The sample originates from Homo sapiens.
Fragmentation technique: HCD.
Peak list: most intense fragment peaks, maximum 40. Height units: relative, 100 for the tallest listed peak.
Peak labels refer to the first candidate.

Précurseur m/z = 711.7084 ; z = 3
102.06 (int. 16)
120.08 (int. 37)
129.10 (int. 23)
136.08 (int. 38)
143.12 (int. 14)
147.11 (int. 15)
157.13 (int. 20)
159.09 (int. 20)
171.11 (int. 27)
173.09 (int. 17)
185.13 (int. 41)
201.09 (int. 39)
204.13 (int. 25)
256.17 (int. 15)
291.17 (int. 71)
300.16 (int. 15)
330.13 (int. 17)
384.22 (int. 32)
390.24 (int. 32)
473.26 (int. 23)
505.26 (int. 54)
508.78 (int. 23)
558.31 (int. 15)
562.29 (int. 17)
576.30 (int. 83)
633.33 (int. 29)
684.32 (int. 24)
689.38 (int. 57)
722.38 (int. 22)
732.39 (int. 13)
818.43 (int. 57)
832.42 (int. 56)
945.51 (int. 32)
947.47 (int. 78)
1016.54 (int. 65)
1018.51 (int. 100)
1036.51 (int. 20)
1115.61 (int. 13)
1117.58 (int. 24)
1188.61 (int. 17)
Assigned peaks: y(1) 147.11, y(2) 204.13, y(3) 291.17, y(4) 390.24, y(5) 505.26, y(6) 576.30, y(7) 689.38, y(8) 818.43, y(9) 947.47, y(10) 1018.51, y(11) 1117.58, y(12) 1188.61, b(2) 185.13, b(3) 256.17, b(4) 384.22, b(8) 832.42, b(9) 945.51, b(10) 1016.54, b(11) 1115.61, y(1)-H2O 129.10, a(2) 157.13, int. AV-CO 143.12, int. AV 171.11, int. AE-CO 173.09, int. AE 201.09, int. VAE 300.16, int. AEE 330.13, int. PSTYL 562.29, int. PSTYLA 633.33, E immonium 102.06, Y immonium 136.08
Call: LAAQPSTYLAVAEELADVSGK (99%)
Chemical formula: C94H153N23O33
Calculated mass: 2132.1001 Da
Precursor error: +1.5 ppm
Protein match: Retinol dehydrogenase 13 (RDH13, Q8NBN7)
Protein positions: 266-286
Measured neutral mass: 2132.103 Da
Residues the ladder does not order: L1-A2, P5-Y8